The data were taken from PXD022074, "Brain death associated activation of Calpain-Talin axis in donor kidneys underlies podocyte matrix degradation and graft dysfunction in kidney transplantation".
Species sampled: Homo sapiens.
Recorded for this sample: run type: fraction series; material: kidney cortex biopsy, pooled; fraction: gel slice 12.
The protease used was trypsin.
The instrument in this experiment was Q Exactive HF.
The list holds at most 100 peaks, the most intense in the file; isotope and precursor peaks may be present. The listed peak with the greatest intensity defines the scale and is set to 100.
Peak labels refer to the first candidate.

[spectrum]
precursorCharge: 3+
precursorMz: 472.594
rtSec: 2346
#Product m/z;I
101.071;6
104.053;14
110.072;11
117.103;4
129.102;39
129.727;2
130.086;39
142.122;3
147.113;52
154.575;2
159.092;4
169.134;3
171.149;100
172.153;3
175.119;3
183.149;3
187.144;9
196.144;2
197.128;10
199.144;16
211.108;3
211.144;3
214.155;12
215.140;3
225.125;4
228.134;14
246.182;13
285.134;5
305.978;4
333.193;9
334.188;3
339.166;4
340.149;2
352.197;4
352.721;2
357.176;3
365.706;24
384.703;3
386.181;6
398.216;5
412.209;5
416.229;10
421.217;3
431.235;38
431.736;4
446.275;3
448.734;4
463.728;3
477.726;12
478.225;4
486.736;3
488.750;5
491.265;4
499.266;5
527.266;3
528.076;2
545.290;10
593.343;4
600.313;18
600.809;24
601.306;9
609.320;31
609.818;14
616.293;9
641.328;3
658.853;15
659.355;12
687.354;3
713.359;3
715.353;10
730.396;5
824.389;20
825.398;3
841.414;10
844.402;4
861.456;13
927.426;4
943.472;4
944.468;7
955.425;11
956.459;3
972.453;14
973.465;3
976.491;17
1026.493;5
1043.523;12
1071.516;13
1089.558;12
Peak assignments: imm Q = 101.071, imm M = 104.053, y1-H2O = 129.102, y1-NH3 = 130.086, y1 = 147.113, a2 = 171.149, a2 isotope = 172.153, b2 = 199.144, VQ internal = 228.134, y2 = 246.182, QLD internal = 357.176, RDN internal = 386.181, y7++ = 431.235, y7++ isotope = 431.736, y8++ = 488.750, y4 = 491.265, y9++ = 545.290, y10-H2O++ = 600.313, y10-NH3++ = 600.809, y10-NH3++ isotope = 601.306, y10++ = 609.320, y10++ isotope = 609.818, y11++ = 658.853, y11++ isotope = 659.355, y7 = 861.456, y8 = 976.491
Peptide: VVQLDVRDNMVK (prob. 0.99)
Modifications: none; Matched intensity: 59%; Bond coverage: 8 of 11; Organism: Homo sapiens; Observed mass: 1414.760 Da; Order not fixed by the main ion series: V6-D8, N9-M10